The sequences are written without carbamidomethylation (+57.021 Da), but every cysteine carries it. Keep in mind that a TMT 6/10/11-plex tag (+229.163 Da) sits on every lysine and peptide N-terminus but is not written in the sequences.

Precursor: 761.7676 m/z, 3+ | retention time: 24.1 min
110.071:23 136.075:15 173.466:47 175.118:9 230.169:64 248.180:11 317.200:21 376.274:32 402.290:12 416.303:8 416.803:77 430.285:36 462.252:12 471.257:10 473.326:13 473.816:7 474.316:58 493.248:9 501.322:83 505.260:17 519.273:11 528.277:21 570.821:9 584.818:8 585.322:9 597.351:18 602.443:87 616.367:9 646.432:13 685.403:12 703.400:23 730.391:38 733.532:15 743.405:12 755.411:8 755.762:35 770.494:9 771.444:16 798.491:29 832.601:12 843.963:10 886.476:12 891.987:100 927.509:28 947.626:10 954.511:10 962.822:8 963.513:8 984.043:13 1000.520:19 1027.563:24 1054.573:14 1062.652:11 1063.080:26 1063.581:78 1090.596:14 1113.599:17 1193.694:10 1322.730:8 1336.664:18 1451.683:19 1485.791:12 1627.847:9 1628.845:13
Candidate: SLAPSIYEMDDVKK
Est. probability: 0.99
Other candidates: none
Mods: only the fixed ones
Elemental formula: C94[13C]12H174N19[15N]3O30S
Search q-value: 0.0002
From protein: DNA replication licensing factor MCM4 (CTHT_0057150, G0SCG6)
Position in protein: 602-615
Protein's organism: Chaetomium thermophilum
Precursor neutral mass: 2282.281 Da
Peak assignments:
110.071 23 n/a
136.075 15 immonium Y
173.466 47 n/a
175.118 9 n/a
230.169 64 cleaved tag
248.180 11 n/a
317.200 21 b1
376.274 32 y1
402.290 12 a2
416.303 8 n/a
416.803 77 y3²⁺
430.285 36 b2
462.252 12 n/a
471.257 10 n/a
473.326 13 a3
473.816 7 n/a
474.316 58 y4²⁺
493.248 9 n/a
501.322 83 b3
505.260 17 n/a
519.273 11 n/a
528.277 21 n/a
570.821 9 n/a
584.818 8 n/a
585.322 9 n/a
597.351 18 y6²⁺
602.443 87 n/a
616.367 9 n/a
646.432 13 n/a
685.403 12 b5
703.400 23 n/a
730.391 38 n/a
733.532 15 y2
743.405 12 y8²⁺
755.411 8 n/a
755.762 35 parent-H2O³⁺
770.494 9 a6
771.444 16 n/a
798.491 29 b6
832.601 12 y3
843.963 10 n/a
886.476 12 n/a
891.987 100 y11²⁺
927.509 28 y12²⁺
947.626 10 y4
954.511 10 b13²⁺
962.822 8 n/a
963.513 8 n/a
984.043 13 y13²⁺
1000.520 19 n/a
1027.563 24 n/a
1054.573 14 n/a
1062.652 11 y5
1063.080 26 n/a
1063.581 78 n/a
1090.596 14 b8
1113.599 17 n/a
1193.694 10 y6
1322.730 8 y7
1336.664 18 b10
1451.683 19 b11
1485.791 12 y8
1627.847 9 n/a
1628.845 13 n/a

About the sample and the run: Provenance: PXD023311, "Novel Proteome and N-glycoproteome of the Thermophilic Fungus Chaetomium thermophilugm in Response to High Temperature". Sample origin: Thermochaetoides thermophila. Recorded for this sample: strain: CGMCC 3.17990; material: mycelium; medium: CCM medium; time: 3 days growth; temperature: 30, 50 and 55 °C mixed in one TMT set; fraction: 3. Digestion was done with trypsin. MS instrument: Q Exactive Plus | fragmentation: HCD.